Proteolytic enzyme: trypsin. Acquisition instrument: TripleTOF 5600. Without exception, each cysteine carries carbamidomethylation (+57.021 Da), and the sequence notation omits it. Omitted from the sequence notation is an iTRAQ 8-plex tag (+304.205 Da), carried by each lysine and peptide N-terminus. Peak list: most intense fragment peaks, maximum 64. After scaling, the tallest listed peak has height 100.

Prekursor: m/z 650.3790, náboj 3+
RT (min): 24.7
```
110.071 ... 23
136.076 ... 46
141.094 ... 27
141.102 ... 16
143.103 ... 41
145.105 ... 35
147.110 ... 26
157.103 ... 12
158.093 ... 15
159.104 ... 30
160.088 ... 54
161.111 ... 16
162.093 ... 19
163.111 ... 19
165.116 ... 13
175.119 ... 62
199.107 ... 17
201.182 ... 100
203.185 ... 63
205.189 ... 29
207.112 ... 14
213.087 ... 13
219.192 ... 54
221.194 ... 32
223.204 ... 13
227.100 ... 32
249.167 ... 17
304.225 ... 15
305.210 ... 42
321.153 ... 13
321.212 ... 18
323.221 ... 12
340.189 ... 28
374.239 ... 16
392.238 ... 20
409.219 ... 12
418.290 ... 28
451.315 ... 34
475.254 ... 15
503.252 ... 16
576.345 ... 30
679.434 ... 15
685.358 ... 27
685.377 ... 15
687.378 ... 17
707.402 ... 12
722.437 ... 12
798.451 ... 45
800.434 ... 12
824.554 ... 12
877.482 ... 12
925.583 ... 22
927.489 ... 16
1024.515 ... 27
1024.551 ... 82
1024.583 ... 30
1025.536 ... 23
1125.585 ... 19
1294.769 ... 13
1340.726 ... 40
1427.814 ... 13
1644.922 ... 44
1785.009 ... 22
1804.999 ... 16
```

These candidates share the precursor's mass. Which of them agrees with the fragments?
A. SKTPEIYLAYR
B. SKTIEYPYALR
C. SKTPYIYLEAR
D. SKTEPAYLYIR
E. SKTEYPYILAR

(A)

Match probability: 99%
Peak annotations:
1024.551 → y8
175.119 → y1
136.076 → imm(Y)
798.451 → y6
305.210 → intact tag
576.345 → b5 2+
685.358 → y5
925.583 → b3
392.238 → b1
1125.585 → y9
927.489 → y7
158.093 → y1-NH3
321.153 → y2-NH3
1427.814 → b7
409.219 → y3
824.554 → b2